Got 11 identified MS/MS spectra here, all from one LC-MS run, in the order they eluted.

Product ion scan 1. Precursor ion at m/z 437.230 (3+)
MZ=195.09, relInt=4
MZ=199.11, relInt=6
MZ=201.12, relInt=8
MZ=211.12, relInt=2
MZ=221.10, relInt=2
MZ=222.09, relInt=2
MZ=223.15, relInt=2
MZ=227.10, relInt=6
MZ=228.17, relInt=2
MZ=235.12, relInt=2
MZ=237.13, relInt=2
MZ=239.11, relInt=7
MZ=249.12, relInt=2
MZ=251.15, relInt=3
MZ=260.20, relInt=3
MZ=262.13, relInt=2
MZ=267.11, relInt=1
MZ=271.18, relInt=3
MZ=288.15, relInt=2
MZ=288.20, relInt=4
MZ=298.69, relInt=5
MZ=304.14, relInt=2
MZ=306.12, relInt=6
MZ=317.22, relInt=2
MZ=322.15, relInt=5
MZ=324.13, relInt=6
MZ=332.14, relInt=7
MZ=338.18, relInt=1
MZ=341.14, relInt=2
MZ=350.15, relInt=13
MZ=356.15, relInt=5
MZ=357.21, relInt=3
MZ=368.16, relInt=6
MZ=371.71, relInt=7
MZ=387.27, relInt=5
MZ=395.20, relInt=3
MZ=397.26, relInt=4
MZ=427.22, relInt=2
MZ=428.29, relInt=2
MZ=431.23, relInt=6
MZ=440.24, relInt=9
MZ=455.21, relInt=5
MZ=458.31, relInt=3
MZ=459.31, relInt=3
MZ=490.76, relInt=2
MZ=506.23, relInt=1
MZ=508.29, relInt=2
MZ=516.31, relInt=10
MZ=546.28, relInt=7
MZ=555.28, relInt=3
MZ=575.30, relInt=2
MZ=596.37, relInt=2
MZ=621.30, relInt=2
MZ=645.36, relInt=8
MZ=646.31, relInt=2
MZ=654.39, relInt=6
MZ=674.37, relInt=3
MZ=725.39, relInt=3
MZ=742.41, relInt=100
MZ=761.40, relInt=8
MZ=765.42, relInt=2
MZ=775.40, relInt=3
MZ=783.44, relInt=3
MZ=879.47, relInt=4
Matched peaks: y2 (288.20); y3 (387.27); y4 (516.31); y5 (645.36); y6 (742.41); y6²⁺ (371.71); y7 (879.47); y7²⁺ (440.24); y8²⁺ (490.76); y9²⁺ (555.28); b2 (201.12); y2-NH3 (271.18); y6-NH3 (725.39); y9-H2O²⁺ (546.28); internal-PE-CO (199.11); internal-TH-CO (211.12); internal-TH-H2O (221.10); internal-PE (227.10); internal-HP (235.12); internal-TH (239.11); internal-ETH-H2O (350.15); internal-PEE (356.15); internal-ETH (368.16); internal-PEEV (455.21)
Suggested sequence: SIETHPEEVIR
P(correct): 99%
Probably co-isolated: VKVTPEGTVHIK/3 at m/z 436.59, with b2 (228.17); y2 (260.20); y3 (397.26); b4 (428.29); y6 (654.39); y7 (783.44)

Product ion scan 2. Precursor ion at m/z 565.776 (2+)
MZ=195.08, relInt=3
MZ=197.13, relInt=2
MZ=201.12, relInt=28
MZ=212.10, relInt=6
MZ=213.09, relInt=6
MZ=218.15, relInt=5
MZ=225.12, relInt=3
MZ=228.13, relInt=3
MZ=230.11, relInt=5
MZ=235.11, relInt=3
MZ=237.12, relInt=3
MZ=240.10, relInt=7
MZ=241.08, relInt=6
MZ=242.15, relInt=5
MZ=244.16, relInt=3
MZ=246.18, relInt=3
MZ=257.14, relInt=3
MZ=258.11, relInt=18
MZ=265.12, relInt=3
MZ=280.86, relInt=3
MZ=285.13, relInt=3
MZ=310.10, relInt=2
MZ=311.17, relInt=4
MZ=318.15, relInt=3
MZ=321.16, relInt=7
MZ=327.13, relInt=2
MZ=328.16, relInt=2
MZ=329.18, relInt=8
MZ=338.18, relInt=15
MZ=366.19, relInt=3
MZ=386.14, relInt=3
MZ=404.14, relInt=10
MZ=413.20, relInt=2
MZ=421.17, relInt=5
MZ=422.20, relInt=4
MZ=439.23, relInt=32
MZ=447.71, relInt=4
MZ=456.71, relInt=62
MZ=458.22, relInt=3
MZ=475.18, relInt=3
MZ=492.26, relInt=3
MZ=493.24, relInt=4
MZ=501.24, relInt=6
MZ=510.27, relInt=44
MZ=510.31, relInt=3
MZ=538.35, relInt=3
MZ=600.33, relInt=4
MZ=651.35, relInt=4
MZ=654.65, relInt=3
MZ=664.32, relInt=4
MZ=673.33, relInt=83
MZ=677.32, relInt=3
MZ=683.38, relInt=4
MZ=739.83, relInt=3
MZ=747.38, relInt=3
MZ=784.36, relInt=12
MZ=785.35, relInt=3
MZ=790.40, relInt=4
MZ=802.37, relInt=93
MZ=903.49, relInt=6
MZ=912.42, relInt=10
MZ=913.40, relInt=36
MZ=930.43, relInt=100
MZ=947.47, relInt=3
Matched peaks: y2 (338.18); y3 (439.23); y4 (510.27); y5 (673.33); y6 (802.37); y7 (930.43); b2 (201.12); b3 (329.18); b4 (458.22); y2-NH3 (321.16); y3-NH3 (422.20); y4-H2O (492.26); y4-NH3 (493.24); y5-H2O²⁺ (328.16); y6-H2O (784.36); y6-NH3 (785.35); y7-H2O (912.42); y7-NH3 (913.40); y7-H2O²⁺ (456.71); b3-H2O (311.17); internal-QE-CO (230.11); internal-YA (235.11); internal-TY-CO (237.12); internal-QE-H2O (240.10); internal-LQ (242.15); internal-QE (258.11); internal-TY (265.12); internal-QEY (421.17)
Suggested sequence: SLQEYATYR
P(correct): 99%

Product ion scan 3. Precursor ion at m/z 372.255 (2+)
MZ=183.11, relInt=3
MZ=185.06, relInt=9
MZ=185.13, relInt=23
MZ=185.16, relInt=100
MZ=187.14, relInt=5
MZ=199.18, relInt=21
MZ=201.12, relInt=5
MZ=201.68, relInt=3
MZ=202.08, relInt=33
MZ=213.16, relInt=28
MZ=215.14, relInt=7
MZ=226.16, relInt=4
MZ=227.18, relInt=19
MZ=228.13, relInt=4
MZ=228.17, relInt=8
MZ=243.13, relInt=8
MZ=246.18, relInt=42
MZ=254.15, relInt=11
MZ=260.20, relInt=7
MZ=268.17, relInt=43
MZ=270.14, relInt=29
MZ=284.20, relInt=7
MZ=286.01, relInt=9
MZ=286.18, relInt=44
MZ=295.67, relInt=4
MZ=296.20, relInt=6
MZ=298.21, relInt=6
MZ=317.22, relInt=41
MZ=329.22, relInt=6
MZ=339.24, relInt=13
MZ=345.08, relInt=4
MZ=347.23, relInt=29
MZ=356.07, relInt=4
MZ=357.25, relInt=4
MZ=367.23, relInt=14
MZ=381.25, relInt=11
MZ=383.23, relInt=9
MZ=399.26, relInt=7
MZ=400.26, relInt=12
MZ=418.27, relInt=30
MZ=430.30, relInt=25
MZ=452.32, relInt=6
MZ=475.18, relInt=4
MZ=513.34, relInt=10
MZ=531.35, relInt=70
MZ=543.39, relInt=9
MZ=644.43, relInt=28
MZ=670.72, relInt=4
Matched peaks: y2 (246.18); y3 (347.23); y4 (418.27); y5 (531.35); y6 (644.43); b2 (213.16); y2-H2O (228.17); y3-H2O (329.22); y4-H2O (400.26); y4-NH3²⁺ (201.12); y5-H2O (513.34); a2 (185.16); internal-LA (185.13); internal-LL-CO (199.18); internal-LL (227.18); internal-LAT-H2O (268.17); internal-LAT (286.18); internal-LLA (298.21); internal-LLAT (399.26)
Suggested sequence: VLLATVK
P(correct): 99%

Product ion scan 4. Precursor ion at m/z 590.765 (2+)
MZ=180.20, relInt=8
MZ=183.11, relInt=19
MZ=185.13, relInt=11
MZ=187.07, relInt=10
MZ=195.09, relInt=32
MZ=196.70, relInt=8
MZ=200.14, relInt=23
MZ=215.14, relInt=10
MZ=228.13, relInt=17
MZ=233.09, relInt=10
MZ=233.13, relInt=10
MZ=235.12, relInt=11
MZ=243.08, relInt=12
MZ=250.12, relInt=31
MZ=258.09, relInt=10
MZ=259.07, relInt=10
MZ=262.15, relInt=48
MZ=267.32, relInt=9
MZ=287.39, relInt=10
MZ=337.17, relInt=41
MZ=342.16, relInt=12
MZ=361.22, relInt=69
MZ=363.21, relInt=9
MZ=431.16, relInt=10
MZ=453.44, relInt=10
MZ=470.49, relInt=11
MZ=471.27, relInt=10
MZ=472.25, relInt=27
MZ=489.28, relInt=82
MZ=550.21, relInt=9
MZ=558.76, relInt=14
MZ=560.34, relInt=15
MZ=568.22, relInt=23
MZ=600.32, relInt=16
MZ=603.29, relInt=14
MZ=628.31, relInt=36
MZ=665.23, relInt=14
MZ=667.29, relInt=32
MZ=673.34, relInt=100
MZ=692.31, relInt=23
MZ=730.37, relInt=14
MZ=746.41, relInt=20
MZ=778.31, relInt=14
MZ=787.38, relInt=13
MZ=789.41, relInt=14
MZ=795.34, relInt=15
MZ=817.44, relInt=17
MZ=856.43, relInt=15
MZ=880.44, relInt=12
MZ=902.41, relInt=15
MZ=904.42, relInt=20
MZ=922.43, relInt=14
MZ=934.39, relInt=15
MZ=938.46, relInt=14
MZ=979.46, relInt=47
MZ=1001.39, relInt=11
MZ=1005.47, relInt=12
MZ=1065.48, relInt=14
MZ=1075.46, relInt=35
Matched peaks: y2 (262.15); y6 (692.31); b2 (195.09); b3 (342.16); y6-CH4SO (628.31); y9-CH4SO (979.46); p-CH4SO²⁺ (558.76)
Suggested sequence: HGFFPM[+15.9949]ADSR
P(correct): 90%

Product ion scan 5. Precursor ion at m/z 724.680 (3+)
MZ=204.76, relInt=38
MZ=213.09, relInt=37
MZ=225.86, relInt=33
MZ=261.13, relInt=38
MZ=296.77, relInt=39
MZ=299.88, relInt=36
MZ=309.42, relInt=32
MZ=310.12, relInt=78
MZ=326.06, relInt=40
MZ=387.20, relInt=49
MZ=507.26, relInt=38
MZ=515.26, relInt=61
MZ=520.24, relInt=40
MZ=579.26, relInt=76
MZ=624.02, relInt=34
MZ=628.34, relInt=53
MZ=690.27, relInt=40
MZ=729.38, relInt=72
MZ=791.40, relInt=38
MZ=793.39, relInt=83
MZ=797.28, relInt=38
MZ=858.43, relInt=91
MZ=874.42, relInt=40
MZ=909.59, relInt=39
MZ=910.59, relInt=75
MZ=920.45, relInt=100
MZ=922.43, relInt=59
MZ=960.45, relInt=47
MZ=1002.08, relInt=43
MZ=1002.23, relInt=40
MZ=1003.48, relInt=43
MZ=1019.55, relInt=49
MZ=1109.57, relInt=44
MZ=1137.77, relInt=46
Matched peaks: y4 (579.26); y6 (793.39); y7 (922.43); b3 (310.12); b5 (520.24); b8 (791.40); b9 (920.45); y4-CH4SO (515.26); y5-CH4SO (628.34); y6-CH4SO (729.38); y7-CH4SO (858.43); y15-H2O²⁺ (874.42); b8-H2O²⁺ (387.20); b10-H2O (1003.48)
Suggested sequence: DGHPLVTAETTQETLQEM[+15.9949]R
P(correct): 90%

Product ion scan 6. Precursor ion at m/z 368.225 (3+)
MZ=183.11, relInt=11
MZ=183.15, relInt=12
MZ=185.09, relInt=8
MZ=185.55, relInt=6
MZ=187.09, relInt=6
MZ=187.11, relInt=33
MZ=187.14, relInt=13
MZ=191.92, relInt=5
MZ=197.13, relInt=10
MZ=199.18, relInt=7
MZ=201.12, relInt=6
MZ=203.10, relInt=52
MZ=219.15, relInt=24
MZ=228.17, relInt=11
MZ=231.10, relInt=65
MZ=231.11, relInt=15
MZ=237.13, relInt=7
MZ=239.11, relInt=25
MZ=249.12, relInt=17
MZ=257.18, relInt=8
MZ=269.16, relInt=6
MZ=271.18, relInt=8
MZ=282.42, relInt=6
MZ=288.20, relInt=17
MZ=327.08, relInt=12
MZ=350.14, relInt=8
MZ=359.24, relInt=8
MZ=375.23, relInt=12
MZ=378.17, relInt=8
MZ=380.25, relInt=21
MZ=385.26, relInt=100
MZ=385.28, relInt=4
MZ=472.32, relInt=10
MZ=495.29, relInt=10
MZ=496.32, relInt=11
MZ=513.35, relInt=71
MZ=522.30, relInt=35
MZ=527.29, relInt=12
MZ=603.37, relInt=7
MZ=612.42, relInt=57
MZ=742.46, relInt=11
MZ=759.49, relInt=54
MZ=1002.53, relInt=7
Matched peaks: y2 (288.20); y3 (385.26); y4 (513.35); y4²⁺ (257.18); y5 (612.42); y6 (759.49); y6²⁺ (380.25); y8²⁺ (495.29); y2-NH3 (271.18); y4-NH3 (496.32); y6-NH3 (742.46); b2-H2O (197.13); a2 (187.14); internal-TE-CO (203.10); internal-VK (228.17); internal-TE (231.10); internal-TEF (378.17)
Suggested sequence: LTEFVKPLR
P(correct): 99%

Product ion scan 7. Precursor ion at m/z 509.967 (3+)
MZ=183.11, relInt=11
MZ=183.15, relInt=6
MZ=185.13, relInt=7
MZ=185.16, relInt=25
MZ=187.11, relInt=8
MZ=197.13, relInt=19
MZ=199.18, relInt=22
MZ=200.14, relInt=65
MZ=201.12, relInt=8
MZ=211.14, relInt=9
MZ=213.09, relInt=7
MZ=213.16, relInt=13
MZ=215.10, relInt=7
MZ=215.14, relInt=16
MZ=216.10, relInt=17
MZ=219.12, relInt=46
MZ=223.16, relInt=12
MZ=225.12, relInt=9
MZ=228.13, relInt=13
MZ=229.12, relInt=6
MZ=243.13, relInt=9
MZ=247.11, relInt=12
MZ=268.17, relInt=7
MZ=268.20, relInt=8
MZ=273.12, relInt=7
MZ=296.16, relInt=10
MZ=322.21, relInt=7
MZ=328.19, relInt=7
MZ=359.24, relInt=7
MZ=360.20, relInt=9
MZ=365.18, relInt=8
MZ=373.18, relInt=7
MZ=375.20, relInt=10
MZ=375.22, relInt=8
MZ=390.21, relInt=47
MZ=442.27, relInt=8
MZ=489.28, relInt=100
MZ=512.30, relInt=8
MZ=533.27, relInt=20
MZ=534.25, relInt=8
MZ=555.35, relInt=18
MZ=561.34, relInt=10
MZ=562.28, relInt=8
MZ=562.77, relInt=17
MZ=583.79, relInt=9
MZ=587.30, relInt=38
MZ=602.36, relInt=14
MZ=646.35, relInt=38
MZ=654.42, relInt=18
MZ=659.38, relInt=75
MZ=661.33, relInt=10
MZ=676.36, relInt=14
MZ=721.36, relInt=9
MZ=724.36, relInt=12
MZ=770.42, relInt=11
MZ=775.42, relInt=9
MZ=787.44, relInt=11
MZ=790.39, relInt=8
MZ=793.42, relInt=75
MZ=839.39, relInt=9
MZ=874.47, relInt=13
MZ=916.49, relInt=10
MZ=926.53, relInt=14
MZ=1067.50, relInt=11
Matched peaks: y3 (390.21); y4 (489.28); y5 (602.36); y6 (659.38); y7 (787.44); y8 (874.47); b2 (200.14); b4 (442.27); b5 (555.35); b6 (654.42); b9 (926.53); y3-NH3 (373.18); y7-NH3 (770.42); b2-NH3 (183.11); b11-NH3²⁺ (561.34); internal-SQG (273.12)
Suggested sequence: AKELLVSQGIVSQR
P(correct): 99%
Probably co-isolated: M[+15.9949]VIVDIDHPDVEK/3 at m/z 509.26, with b2 (247.11); b3 (360.20); y3 (375.22); y5 (587.30); y6 (724.36); y7 (839.39); y9 (1067.50)

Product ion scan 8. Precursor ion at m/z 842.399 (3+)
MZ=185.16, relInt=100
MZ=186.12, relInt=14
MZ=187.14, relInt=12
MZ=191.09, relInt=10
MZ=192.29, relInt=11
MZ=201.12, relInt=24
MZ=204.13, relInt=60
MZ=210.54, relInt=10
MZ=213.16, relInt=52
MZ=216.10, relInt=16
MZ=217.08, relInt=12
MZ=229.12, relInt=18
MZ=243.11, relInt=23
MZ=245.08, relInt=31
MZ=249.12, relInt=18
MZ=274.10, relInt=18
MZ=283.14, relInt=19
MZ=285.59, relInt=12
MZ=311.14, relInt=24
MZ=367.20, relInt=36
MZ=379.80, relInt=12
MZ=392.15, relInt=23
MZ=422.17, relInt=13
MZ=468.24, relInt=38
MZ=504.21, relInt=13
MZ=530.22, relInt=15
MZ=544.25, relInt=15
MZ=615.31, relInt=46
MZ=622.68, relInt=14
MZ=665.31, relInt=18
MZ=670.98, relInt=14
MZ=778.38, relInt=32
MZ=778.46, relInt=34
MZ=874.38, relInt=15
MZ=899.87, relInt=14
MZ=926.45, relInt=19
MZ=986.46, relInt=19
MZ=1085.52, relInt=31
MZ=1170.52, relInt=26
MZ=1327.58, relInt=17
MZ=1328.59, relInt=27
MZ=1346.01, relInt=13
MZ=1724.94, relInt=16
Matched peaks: y2 (204.13); y3 (367.20); y4 (468.24); y5 (615.31); y6 (778.38); y11 (1327.58); b2 (213.16); b10 (1085.52); y2-H2O (186.12); a2 (185.16); internal-LS (201.12); internal-TN (216.10); internal-DE-CO (217.08); internal-DL (229.12); internal-NQ (243.11); internal-DE (245.08); internal-FT (249.12); internal-SAD (274.10); internal-FY-CO (283.14); internal-FY (311.14); internal-DEF (392.15)
Suggested sequence: VLTNQGDKNDLSADEFYFTYGK
P(correct): 90%

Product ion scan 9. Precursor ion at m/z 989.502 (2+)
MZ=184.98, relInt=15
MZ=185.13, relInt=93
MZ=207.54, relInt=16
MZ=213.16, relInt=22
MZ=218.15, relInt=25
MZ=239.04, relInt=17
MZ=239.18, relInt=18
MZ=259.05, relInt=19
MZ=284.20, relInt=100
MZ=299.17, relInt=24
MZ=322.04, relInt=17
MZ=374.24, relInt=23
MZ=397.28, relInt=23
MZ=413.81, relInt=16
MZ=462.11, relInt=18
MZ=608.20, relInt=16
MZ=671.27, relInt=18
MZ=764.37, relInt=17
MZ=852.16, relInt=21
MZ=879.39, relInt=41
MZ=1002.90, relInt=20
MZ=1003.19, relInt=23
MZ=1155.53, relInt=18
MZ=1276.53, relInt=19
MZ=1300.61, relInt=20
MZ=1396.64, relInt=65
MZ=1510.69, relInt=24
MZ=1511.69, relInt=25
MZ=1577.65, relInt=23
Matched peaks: y2 (218.15); y4 (374.24); y9 (879.39); y11 (1155.53); y14 (1396.64); y15 (1510.69); b2 (185.13); b3 (284.20); b4 (397.28); internal-LV (213.16); internal-LAN (299.17); y15+i (1511.69)
Suggested sequence: ALVLANPSGLYGDSMDGVAK
P(correct): 90%

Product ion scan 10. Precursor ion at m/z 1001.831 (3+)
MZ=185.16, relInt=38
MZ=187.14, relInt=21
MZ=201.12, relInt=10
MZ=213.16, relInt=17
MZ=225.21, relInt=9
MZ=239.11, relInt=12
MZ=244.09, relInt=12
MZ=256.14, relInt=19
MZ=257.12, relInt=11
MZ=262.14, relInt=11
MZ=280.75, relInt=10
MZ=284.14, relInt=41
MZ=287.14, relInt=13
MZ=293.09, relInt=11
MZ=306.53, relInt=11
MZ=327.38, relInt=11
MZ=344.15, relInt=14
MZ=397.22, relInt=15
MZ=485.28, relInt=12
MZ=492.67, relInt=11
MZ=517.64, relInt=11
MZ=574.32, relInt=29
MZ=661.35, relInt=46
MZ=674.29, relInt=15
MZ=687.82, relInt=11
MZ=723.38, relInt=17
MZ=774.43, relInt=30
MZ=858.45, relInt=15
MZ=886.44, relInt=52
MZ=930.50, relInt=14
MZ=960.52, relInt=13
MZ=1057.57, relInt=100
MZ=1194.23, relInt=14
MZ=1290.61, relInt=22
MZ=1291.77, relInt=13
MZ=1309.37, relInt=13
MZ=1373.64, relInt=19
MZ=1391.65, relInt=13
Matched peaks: y2 (262.14); y5 (574.32); y6 (661.35); y7 (774.43); y8 (960.52); y9 (1057.57); b2 (213.16); b5 (485.28); b7 (723.38); b8 (886.44); b12 (1290.61); b13 (1391.65); b13-H2O (1373.64); b13-NH3²⁺ (687.82); a2 (185.16); a8 (858.45); internal-IS (201.12); internal-TH (239.11); internal-DQ (244.09); internal-PW-CO (256.14); internal-QQ (257.12); internal-PW (284.14); internal-SAQ (287.14); internal-PWI (397.22)
Suggested sequence: LVANSTHYPSGYTIADQQPWISAQLDK
P(correct): 90%

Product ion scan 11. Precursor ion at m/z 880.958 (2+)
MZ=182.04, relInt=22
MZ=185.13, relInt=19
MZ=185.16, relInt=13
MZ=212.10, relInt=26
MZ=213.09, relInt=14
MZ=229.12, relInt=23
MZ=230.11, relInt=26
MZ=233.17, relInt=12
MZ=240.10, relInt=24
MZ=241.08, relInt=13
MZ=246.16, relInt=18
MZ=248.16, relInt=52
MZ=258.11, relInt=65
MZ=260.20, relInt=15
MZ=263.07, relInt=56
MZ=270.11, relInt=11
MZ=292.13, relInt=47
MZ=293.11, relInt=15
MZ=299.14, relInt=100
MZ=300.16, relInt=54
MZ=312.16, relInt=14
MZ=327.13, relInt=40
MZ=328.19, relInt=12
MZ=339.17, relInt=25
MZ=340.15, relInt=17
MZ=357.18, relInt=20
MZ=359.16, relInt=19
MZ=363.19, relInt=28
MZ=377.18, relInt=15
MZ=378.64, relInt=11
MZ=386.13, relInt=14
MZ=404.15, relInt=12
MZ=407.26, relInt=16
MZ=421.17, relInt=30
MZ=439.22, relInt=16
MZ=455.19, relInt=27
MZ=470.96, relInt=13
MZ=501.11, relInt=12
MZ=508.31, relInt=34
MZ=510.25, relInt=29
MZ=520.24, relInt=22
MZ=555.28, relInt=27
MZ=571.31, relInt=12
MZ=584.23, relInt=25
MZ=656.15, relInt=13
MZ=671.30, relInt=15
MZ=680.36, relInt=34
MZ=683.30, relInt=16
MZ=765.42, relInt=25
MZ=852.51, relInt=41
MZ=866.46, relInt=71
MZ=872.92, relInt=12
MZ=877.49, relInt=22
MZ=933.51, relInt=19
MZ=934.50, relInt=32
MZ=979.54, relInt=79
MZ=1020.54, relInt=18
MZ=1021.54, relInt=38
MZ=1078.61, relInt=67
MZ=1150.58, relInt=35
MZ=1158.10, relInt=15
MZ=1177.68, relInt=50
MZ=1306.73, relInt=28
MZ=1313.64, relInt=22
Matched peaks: y2 (260.20); y3 (407.26); y4 (508.31); y6 (765.42); y7 (866.46); y8 (979.54); y9 (1078.61); y10 (1177.68); y11 (1306.73); b2 (327.13); b3 (455.19); b4 (584.23); b5 (683.30); a2 (299.14); internal-EVV (328.19); internal-QEV-H2O (339.17); internal-QEV (357.18); internal-TEQ (359.16); internal-QTF (377.18); internal-YQE (421.17); internal-YQEV (520.24)
Suggested sequence: YYQEVVLTEQTFIK
P(correct): 99%
Probably co-isolated: ALDM[+15.9949]YESGPVGLFDTK/2 at m/z 879.92, with b2 (185.13); y2 (248.16); b3 (300.16); y3 (363.19); y4 (510.25); y6 (680.36); y9 (933.51); y10 (1020.54)

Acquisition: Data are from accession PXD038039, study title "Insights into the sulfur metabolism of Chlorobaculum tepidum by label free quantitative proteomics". Organism(s): Chlorobaculum tepidum TLS. Sample details: material: whole cell lysate; time: 20 hours post incubation. The protease here was trypsin. Peptides were fragmented with HCD.